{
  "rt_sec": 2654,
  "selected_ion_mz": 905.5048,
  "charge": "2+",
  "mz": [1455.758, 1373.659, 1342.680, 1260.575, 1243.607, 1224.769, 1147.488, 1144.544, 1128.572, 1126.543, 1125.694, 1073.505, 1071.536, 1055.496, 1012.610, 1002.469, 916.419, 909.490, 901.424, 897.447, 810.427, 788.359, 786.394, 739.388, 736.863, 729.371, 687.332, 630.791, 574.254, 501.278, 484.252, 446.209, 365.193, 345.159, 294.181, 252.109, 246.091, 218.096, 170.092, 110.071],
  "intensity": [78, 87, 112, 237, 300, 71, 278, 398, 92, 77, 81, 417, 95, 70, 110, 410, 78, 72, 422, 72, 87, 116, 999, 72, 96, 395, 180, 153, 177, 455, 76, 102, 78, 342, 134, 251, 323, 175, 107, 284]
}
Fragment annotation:
1012.610 y10
1125.694 y11
1224.769 y12
Matches:
- GGQEDVVLGGSLILDLPK: 0.60
Precursor neutral mass: 1808.995 Da
Likely also present: NMVTGAAQMDGAILVVAATDGPMPQTR, charge 3, m/z 905.78; its peaks: b2 246.091, b3 345.159, b4 446.209, y4 501.278, y6 729.371, y7 786.394, y8 901.424, y9 1002.469, y10 1073.505, y11 1144.544, b12 1147.488, y12 1243.607, b13 1260.575, y13 1342.680, b14 1373.659, y14 1455.758

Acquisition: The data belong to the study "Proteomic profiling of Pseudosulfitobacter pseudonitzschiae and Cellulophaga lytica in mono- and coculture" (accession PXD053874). Organisms in this study: Cellulophaga lytica and Pseudosulfitobacter pseudonitzschiae. Sample conditions: material: cells from agar colonies; medium: RMAR agar (1.2% agar). Protease used: trypsin. Instrument: Orbitrap Exploris 480; fragmentation: HCD.